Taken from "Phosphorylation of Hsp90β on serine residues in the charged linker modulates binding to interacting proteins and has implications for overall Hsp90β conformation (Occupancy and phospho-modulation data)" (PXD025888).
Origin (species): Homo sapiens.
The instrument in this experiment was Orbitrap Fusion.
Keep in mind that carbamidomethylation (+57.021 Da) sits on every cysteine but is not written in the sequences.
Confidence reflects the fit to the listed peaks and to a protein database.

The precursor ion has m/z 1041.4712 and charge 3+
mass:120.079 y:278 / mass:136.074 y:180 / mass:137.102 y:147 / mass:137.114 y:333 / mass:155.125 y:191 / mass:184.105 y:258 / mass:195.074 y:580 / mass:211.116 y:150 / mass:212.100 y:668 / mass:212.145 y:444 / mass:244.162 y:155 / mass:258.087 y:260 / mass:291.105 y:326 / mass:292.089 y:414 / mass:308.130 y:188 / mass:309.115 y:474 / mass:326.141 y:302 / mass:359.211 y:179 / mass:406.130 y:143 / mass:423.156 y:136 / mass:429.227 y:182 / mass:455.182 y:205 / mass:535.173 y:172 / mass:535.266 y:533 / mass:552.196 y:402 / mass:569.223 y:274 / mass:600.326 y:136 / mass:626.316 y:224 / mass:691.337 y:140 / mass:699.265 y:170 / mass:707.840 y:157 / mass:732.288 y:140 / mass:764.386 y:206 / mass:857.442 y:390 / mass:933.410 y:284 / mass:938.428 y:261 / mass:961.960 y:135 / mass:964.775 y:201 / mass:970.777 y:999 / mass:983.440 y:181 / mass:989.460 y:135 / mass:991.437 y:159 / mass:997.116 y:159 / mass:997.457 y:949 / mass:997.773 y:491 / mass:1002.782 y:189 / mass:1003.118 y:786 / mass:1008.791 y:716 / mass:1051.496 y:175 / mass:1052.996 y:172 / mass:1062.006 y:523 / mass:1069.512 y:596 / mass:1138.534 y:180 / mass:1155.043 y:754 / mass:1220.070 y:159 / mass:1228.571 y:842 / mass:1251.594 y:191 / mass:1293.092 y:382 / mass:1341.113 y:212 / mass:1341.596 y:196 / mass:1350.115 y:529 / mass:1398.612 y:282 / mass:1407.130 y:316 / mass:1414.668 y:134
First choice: NPNNEFWEANR(+10.01)DIYLS(+79.97)PDR(+10.01)TGSSFGK(+8.01) [confident]
Mods: a heavy SILAC label on R11, phosphorylation on S16, a heavy SILAC label on R19 and a heavy SILAC label on K26; Molecular formula: C114[13C]18H193N28[15N]10O47P; Calculated mass: 3121.3925 Da; Bond coverage: 9 of 25; Protein's organism: Homo sapiens; Order not fixed by the main ion series: N1-P2, N4-E5, F6-S16, P17-D18, T20-S23
Assigned peaks:
- 155.125: y1
- 212.145: y2
- 359.211: y3
- 691.337: y7
- 857.442: y8
- 429.227: y8^2
- 535.266: y10^2
- 212.100: b2
- 326.141: b3
- 569.223: b5
- 137.114: y1-H2O
- 1138.534: y11-H3PO4
- 626.316: y12-H3PO4^2
- 764.386: y14-H3PO4^2
- 1062.006: y19-H3PO4^2
- 1155.043: y20-H3PO4^2
- 1350.115: y23-H3PO4^2
- 195.074: b2-NH3
- 308.130: b3-H2O
- 309.115: b3-NH3
- 423.156: b4-NH3
- 552.196: b5-NH3
- 699.265: b6-NH3
- 1407.130: b24-H3PO4^2
- 184.105: a2
- 1008.791: p-H3PO4^3
- 455.182: internal PNNE
- 120.079: imm. F
- 136.074: imm. Y